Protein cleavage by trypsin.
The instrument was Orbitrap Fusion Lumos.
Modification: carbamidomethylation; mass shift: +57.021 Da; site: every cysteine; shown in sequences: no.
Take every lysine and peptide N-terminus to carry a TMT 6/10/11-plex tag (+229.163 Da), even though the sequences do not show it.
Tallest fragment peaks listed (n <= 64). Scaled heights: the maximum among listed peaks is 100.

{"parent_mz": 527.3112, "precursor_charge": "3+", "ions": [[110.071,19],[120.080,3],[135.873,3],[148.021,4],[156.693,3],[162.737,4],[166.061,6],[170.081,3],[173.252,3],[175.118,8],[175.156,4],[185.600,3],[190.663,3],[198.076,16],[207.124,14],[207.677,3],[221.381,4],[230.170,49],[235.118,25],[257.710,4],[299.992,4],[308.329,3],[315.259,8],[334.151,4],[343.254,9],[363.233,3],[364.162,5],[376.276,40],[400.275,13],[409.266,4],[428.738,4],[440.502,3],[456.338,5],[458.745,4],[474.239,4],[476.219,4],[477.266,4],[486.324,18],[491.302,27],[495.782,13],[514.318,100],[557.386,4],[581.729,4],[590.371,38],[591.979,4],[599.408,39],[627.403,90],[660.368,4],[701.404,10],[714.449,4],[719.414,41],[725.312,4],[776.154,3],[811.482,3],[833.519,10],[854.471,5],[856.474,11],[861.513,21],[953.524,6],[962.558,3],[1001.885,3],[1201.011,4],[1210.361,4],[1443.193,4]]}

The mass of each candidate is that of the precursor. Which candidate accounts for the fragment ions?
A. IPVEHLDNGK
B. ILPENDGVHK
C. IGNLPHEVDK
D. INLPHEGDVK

C (IGNLPHEVDK). Matched b and y ions stand at 2 for A, 3 for B, 14 for C and 4 for D.

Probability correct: 0.99
Ion assignments: 376.28 -> y1 | 491.30 -> y2 | 590.37 -> y3 | 719.41 -> y4 | 856.47 -> y5 | 428.74 -> y5²⁺ | 953.52 -> y6 | 477.27 -> y6²⁺ | 343.25 -> b1 | 400.28 -> b2 | 514.32 -> b3 | 627.40 -> b4 | 861.51 -> b6 | 495.78 -> b7²⁺ | 701.40 -> y4-H2O | 315.26 -> a1 | 486.32 -> a3 | 599.41 -> a4 | 833.52 -> a6 | 207.12 -> internal-PH-CO | 235.12 -> internal-PH | 364.16 -> internal-PHE | 110.07 -> imm(H) | 230.17 -> intact tag